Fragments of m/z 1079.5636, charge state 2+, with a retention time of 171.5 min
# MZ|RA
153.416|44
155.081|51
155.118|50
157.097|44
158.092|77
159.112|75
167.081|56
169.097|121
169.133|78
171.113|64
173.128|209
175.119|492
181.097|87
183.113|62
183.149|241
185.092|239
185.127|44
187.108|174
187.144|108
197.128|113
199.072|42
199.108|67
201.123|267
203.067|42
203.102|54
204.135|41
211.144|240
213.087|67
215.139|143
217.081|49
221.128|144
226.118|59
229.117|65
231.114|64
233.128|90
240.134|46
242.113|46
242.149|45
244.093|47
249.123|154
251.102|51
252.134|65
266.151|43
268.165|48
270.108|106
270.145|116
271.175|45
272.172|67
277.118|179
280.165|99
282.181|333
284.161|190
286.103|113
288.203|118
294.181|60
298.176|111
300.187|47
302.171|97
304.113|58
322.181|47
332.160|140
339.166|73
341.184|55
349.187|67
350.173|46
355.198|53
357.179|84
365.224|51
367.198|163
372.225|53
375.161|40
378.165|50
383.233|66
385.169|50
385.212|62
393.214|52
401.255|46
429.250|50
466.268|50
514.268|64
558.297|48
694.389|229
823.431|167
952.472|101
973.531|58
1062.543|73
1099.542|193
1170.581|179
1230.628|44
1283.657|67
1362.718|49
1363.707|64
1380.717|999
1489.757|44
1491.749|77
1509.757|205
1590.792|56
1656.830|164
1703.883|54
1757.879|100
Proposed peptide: VSLTTFEPLAFEEGSYVLR, probability 0.99
Modified residues: none
Precursor mass error: +6.1 ppm
Bonds covered: 13 of 18
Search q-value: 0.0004
Species: Chlamydomonas reinhardtii
Measured neutral mass: 2157.113 Da
Identified fragments:
y1-NH3	158.092
a2	159.112
b2-H2O	169.097
internal SL-CO	173.128
y1	175.119
internal SL-H2O	183.113
internal PL-CO	183.149
internal TT-H2O	185.092
internal LA	185.127
b2	187.108
internal LT-CO	187.144
internal LT-H2O	197.128
internal SL	201.123
internal TT	203.102
internal PL	211.144
internal LT	215.139
internal TF-CO	221.128
internal TF-H2O	231.114
internal TF	249.123
internal SY	251.102
y2-NH3	271.175
internal FE	277.118
b3-H2O	282.181
internal SLT-H2O	284.161
y2	288.203
internal SLT	302.171
internal TTF-H2O	332.160
internal TTF	350.173
internal TFE	378.165
b4-H2O	383.233
internal PLAF	429.250
y6	694.389
y7	823.431
y8	952.472
y9	1099.542
y10	1170.581
y11	1283.657
y12-H2O	1362.718
y12	1380.717
y13-H2O	1491.749
y13	1509.757
y14	1656.830
y15	1757.879

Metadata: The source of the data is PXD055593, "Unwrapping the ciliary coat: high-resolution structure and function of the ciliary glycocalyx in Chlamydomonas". Derived from Chlamydomonas reinhardtii. The sample: strain: M32; genotype: wild type; material: isolated cilia. Digestion enzyme: trypsin. Data were collected with HCD fragmentation on Q Exactive HF.